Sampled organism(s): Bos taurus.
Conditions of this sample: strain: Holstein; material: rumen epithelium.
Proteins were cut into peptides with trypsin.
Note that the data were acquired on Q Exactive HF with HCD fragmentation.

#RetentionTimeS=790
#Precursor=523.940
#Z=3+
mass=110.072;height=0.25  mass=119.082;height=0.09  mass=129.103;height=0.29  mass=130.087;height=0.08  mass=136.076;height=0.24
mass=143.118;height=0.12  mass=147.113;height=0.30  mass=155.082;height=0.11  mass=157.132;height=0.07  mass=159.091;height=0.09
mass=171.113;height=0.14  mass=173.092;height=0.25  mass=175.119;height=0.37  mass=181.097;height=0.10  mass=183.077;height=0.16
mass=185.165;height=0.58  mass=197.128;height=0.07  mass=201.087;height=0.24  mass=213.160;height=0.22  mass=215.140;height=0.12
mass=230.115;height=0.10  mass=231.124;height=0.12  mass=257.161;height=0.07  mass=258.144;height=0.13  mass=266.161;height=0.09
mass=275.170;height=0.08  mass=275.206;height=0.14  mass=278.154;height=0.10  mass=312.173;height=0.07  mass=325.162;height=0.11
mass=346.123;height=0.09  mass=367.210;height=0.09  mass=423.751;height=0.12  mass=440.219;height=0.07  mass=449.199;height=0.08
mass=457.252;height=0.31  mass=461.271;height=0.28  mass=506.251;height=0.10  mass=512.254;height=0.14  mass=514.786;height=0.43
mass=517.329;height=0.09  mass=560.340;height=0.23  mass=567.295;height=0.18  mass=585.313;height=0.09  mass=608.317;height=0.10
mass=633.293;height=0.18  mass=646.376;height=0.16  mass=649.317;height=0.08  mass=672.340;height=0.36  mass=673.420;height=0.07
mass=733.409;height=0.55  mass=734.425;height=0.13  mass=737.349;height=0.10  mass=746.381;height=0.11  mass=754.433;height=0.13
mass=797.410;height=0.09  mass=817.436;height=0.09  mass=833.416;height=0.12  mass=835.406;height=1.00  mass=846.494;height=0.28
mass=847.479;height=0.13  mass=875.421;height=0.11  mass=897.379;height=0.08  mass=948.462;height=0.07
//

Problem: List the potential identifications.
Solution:
* KHPSSAEC[Carbamidomethyl]LVSVQK (confident, 99%)

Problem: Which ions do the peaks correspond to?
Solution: 147.113: y1, 275.170: y2, 461.271: y4, 560.340: y5, 673.420: y6, 266.161: b2, 608.317: b6, 737.349: b7, 897.379: b8, 449.199: b8^2, 129.103: y1-18, 130.087: y1-17, 257.161: y2-18, 258.144: y2-17, 110.072: H immonium

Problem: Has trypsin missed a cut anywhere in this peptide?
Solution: 1, C-terminal to K1.

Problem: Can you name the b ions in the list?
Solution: b2, b6, b7 and b8.

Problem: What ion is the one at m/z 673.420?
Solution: The ion observed at m/z 673.420 is y6. It represents the last 6 residues (LVSVQK), charge 1+.